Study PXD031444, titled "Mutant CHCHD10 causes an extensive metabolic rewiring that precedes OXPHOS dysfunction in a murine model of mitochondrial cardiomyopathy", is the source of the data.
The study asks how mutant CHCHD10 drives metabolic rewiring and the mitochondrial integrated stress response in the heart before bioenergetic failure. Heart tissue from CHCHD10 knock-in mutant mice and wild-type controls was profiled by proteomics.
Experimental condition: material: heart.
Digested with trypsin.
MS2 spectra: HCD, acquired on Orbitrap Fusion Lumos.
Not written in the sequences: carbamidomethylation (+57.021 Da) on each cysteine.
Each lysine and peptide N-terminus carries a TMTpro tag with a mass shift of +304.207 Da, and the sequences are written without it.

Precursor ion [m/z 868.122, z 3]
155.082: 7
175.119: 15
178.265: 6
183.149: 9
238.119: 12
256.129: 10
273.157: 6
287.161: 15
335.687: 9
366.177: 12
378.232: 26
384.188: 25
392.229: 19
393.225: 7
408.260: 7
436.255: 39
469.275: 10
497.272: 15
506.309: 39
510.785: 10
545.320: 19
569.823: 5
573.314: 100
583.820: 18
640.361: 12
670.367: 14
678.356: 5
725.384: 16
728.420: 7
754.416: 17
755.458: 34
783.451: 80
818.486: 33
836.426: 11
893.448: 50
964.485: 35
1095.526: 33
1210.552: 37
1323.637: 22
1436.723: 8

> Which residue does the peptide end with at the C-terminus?
The residue is arginine (R).

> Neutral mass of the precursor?
Take the m/z, subtract 1.00728, multiply what remains by 3, and you get 2601.344 Da.

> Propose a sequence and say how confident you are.
1. MHPLPGTQLLDMAGGTGDIAFR - 99%

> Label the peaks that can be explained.
b2 at 573.314, b4 at 783.451, y9 at 893.448, b1 at 436.255, y4 at 506.309, y12 at 1210.552, y10 at 964.485, a4 at 755.458, y11 at 1095.526, int PGTQ at 384.188, y13 at 1323.637, b4++ at 392.229, a2 at 545.320, b8++ at 583.820, b11++ at 754.416, y1 at 175.119, b2++ at 287.161, int PGTQL at 497.272, b3 at 670.367, b9++ at 640.361, int PGT-H2O at 238.119, y8 at 836.426, int PGT at 256.129, b7-H2O++ at 510.785, b3++ at 335.687, y14 at 1436.723, int PG at 155.082, a1 at 408.260, y3 at 393.225, y6 at 678.356

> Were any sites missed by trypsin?
It has none.